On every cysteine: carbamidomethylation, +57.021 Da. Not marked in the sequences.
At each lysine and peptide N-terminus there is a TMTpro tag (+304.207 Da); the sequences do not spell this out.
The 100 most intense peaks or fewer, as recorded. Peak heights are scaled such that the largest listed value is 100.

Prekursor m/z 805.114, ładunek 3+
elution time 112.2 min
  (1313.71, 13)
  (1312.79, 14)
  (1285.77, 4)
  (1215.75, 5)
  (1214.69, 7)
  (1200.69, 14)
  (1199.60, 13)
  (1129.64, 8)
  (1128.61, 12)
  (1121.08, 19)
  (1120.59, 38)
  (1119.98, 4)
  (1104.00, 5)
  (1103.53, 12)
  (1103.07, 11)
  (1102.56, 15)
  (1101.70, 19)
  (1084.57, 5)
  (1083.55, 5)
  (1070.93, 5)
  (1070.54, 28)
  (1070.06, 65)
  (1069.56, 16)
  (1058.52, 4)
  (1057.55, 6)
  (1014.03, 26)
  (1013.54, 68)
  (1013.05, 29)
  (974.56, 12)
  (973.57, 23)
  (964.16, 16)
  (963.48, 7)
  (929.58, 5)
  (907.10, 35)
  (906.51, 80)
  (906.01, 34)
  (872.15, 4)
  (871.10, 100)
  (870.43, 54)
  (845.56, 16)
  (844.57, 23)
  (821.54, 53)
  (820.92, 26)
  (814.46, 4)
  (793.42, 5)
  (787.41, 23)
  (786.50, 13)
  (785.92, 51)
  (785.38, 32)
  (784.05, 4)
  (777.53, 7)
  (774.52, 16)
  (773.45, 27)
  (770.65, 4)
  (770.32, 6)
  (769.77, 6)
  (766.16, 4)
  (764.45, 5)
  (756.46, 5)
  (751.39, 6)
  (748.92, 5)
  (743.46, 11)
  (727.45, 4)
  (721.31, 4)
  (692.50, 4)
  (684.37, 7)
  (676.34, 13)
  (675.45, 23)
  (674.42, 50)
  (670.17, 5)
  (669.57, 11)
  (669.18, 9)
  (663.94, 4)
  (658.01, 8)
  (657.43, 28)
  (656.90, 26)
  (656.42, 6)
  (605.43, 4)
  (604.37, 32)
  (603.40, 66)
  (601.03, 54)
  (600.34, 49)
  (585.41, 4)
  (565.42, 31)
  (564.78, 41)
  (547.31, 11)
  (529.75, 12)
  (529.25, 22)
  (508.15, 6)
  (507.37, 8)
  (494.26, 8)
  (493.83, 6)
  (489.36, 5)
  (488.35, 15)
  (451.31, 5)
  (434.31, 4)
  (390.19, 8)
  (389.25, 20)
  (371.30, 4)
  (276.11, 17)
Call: ELPVADGAAALQEAVADVLTR, high
Theoretical neutral mass: 2412.3185 Da; Explained intensity: 51%; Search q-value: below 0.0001; Protein match: tRNA N6-adenosine threonylcarbamoyltransferase (tsaD, A0A291QHW2); Protein positions: 237-257; Species: Streptomyces formicae
Ions assigned: 276.11 -> y(2), 371.30 -> y(3)-H2O, 389.25 -> y(3), 434.31 -> b(1), 488.35 -> y(4), 489.36 -> y(4) iso1, 529.25 -> b(2)-H2O or b(8)²⁺, 547.31 -> b(2), 585.41 -> y(5)-H2O, 600.34 -> b(10)²⁺, 603.40 -> y(5), 604.37 -> y(5) iso1, 656.42 -> y(6)-H2O, 656.90 -> b(11)²⁺, 674.42 -> y(6), 675.45 -> y(6) iso1, 743.46 -> b(4), 756.46 -> y(7)-NH3, 773.45 -> y(7), 774.52 -> y(7) iso1, 785.92 -> b(13)²⁺, 814.46 -> b(5), 820.92 -> b(14)²⁺, 844.57 -> y(8), 870.43 -> b(15)²⁺, 906.01 -> b(16)²⁺, 929.58 -> b(6), 973.57 -> y(9), 974.56 -> y(9) iso1, 1013.54 -> b(18)²⁺, 1057.55 -> b(8), 1058.52 -> b(8) iso1, 1070.06 -> b(19)²⁺, 1101.70 -> y(10), 1102.56 -> y(10) iso1, 1120.59 -> b(20)²⁺, 1128.61 -> b(9), 1129.64 -> b(9) iso1, 1199.60 -> b(10), 1214.69 -> y(11), 1215.75 -> y(11) iso1, 1285.77 -> y(12), 1312.79 -> b(11), 1313.71 -> b(11) iso1

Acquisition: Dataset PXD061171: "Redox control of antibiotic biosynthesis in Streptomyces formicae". Species sampled: Streptomyces formicae. Recorded for this sample: material: whole-cell biomass; medium: SFM agar; time: 5 days growth. The protease used was trypsin. Acquired on Orbitrap Eclipse with CID. Fragments were measured at unit resolution, so match them within 0.5 m/z.